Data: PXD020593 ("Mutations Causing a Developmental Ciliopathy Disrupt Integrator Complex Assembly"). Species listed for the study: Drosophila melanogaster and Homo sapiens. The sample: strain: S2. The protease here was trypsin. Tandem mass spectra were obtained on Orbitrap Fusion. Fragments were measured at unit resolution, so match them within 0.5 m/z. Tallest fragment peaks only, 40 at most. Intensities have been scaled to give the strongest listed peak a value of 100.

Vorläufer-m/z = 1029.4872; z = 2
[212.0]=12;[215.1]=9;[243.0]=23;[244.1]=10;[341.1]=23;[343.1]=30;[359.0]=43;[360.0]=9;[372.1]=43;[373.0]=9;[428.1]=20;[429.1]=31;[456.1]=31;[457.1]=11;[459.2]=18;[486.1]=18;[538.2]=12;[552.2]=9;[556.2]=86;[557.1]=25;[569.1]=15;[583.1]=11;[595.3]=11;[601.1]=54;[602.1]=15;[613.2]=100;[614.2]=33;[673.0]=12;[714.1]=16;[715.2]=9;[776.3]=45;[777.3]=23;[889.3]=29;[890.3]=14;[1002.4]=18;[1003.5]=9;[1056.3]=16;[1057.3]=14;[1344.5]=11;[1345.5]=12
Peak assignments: 459.2: y5 | 556.2: y6 | 613.2: y7 | 776.3: y8 | 889.3: y9 | 1002.4: y10 | 1344.5: y13 | 673.0: y13(2+) | 243.0: b2 | 372.1: b3 | 429.1: b4 | 486.1: b5 | 601.1: b6 | 714.1: b7 | 1056.3: b10 | 538.2: y6-H2O | 595.3: y7-H2O | 583.1: b6-H2O | 215.1: a2 | 373.0: b3 iso1 | 557.1: y6 iso1 | 602.1: b6 iso1 | 614.2: y7 iso1 | 715.2: b7 iso1 | 777.3: y8 iso1 | 890.3: y9 iso1 | 1003.5: y10 iso1
Possible peptides:
* C(+39.99)VEGGDLPNMLLYGPPGTGK [moderate, 75%]
Observed mass: 2056.960 Da